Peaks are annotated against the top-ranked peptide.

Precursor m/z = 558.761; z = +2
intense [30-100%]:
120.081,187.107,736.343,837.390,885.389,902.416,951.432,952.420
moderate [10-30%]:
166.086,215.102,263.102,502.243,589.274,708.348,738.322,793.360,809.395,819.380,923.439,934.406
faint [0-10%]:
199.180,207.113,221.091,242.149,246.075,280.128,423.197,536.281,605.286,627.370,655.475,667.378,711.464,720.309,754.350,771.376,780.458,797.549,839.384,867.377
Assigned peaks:
120.081 → imm F
166.086 → y1
187.107 → a2
215.102 → b2
263.102 → y2-NH3
280.128 → y2
502.243 → b4
589.274 → b5
708.348 → a6
736.343 → b6
754.350 → y6-NH3
771.376 → y6
809.395 → a7
819.380 → b7-H2O
837.390 → b7
885.389 → y7-NH3
902.416 → y7
923.439 → a8
934.406 → b8-NH3
951.432 → b8
Proposed peptide: DVMRSFTNF
Probability correct: 99%
Could also be: -
Chemical formula: C49H73N13O15S
Bonds covered: 7 of 8
From protein: Vacuolar protein sorting-associated protein 52 homolog (VPS52, Q8N1B4)
Protein positions: 659-667
Neutral mass: 1115.507 Da

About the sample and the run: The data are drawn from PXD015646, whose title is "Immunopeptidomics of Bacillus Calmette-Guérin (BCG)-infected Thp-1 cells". The study looks for mycobacterial peptides presented by HLA molecules on THP-1 macrophages infected with BCG, to find new tuberculosis vaccine antigens. HLA class I (W6/32) peptides were eluted from infected cells under several conditions (live or heat-killed BCG, with or without IFN-gamma plus anti-IL10, harvested at 1 or 7 days). Each sample was split into two HPLC fraction pools. No protease was used to prepare these peptides. Spectra from Orbitrap Fusion Lumos.